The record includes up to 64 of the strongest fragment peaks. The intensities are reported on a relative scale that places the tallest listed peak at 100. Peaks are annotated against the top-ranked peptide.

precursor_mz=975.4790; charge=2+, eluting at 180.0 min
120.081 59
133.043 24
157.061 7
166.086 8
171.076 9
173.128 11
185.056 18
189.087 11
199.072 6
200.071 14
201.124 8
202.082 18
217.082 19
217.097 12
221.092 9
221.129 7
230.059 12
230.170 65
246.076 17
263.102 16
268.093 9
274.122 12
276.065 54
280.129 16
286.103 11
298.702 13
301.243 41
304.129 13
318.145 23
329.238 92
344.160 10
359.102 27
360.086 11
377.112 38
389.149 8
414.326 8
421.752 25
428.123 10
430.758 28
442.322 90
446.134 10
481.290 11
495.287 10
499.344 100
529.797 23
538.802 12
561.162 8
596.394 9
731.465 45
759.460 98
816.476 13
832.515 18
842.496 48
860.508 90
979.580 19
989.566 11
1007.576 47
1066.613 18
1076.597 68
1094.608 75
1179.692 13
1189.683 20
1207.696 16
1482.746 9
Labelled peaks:
y1: 166.086
y2: 280.129
b1: 329.238
b2: 442.322
b3: 499.344
b4: 596.394
b5: 759.460
b6: 860.508
b7: 1007.576
b8: 1094.608
b9: 1207.696
b11: 1482.746
y2-NH3: 263.102
b6-H2O: 842.496
b7-H2O: 989.566
b8-H2O: 1076.597
b9-H2O: 1189.683
a1: 301.243
a2: 414.326
a5: 731.465
a6: 832.515
a7: 979.580
a8: 1066.613
a9: 1179.692
TS-H2O internal: 171.076
SI-CO internal: 173.128
TS internal: 189.087
DT-H2O internal: 199.072
SI internal: 201.124
SN internal: 202.082
DT internal: 217.082
IC[+57.0215] internal: 274.122
C[+57.0215]D internal: 276.065
GPY internal: 318.145
C[+57.0215]DT-H2O internal: 359.102
C[+57.0215]DT internal: 377.112
IC[+57.0215]D internal: 389.149
imm. F: 120.081
imm. C(cam): 133.043
whole tag: 230.170
Possible peptides:
- [+229.1629]-VLGPYTFSIC[+57.0215]DTSNF (firm)
Calculated monoisotopic mass: 1948.9444 Da
Precursor error: -0.5 ppm
Intensity explained: 81%
Backbone bonds with an ion: 12 of 14
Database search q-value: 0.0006
Source protein: Ubiquitin-like modifier-activating enzyme 1 (UBA1, P22314)
Location: 269-283
Protein's organism: Homo sapiens
Measured neutral mass: 1948.943 Da
Termini: one end was not made by the enzyme
Residues whose order the peaks leave open: C10-D11, T12-S13

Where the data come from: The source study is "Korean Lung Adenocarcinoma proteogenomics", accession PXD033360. The biological material was derived from Homo sapiens. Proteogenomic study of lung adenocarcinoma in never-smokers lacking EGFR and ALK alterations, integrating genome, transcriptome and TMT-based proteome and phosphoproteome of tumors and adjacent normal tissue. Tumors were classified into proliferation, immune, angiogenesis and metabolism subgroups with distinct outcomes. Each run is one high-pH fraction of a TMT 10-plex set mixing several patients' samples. Sample details: material: lung tissue; clinical group: never-smoker lung adenocarcinoma without EGFR or ALK alteration; extract: tryptic peptides, high-pH reversed-phase fraction, global proteome; fraction: 16. The peptides come from proteins digested with trypsin. The measurements used Q Exactive as the mass spectrometer and HCD for fragmentation.